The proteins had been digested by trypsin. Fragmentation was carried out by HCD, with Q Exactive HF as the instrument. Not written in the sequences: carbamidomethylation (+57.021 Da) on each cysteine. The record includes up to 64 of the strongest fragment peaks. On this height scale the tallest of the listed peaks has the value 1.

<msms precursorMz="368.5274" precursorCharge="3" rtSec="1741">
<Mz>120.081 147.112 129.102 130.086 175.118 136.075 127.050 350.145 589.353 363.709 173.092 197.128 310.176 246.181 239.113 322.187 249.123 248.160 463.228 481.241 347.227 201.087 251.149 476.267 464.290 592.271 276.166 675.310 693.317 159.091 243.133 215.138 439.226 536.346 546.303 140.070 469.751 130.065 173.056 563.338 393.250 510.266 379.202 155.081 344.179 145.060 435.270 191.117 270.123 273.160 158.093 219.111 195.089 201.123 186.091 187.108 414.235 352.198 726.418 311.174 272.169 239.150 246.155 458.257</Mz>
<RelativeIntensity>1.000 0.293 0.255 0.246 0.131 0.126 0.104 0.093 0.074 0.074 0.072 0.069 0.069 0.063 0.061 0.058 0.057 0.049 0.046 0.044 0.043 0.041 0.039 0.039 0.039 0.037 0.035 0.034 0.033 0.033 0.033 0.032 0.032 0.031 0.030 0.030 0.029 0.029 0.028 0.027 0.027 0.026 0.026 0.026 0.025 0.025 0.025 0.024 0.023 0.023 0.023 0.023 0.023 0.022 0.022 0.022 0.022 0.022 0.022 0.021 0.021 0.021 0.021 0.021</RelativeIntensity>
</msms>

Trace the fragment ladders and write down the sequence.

The neutral mass is 1102.560 Da for the 3+ precursor at m/z 368.5274.

The y ions, taken from the C-terminus, build up from water plus a proton (19.018):
y1 147.112: +128.094 = K
y2 246.181: +99.069 = V
y3 347.227: +101.046 = T
y4 476.267: +129.040 = E
y5 589.353: +113.086 = L/I
y6 726.418: +137.065 = H
The whole peptide (MH+) lies 377.15 above the last y ion, matching a gap, not read here

Sequence with mass gaps: [377.15 Da]HLETVK. Leu and Ile weigh the same, so both are written L.

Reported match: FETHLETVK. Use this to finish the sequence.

FET weighs 377.159, for the gap of 377.15.
Calculated mass 1102.566 Da; observed 1102.560 Da.

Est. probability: 99%
Peak assignments: Imm-F (120.081); y1-H2O (129.102); y1-NH3 (130.086); y1 (147.112); internal-TV (201.123); internal-LE-CO (215.138); internal-TH (239.113); internal-LE (243.133); y2 (246.181); a2 (249.123); internal-HL (251.149); internal-LET (344.179); y3 (347.227); internal-THL (352.198); y6^2+ (363.709); y7^2+ (414.235); y4-H2O (458.257); y8-H2O^2+ (469.751); y4 (476.267); internal-ETHL (481.241); y5 (589.353); y6 (726.418)